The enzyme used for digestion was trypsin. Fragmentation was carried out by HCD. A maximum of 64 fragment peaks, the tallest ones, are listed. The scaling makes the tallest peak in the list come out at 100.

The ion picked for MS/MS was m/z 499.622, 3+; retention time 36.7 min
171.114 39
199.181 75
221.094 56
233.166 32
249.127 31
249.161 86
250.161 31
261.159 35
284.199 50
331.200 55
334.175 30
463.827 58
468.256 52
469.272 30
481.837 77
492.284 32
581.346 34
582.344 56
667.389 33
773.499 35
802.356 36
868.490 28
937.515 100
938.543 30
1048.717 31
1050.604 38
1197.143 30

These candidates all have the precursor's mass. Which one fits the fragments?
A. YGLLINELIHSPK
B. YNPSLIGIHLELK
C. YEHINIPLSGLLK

Selected: A, YGLLINELIHSPK.

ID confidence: 99%
Matched peaks:
- y8, 937.515
- b2, 221.094
- y10(2+), 582.344
- y3, 331.200
- y4, 468.256
- int. GLL, 284.199
- y9, 1050.604
- y5, 581.346
- y12(2+), 667.389
- b3, 334.175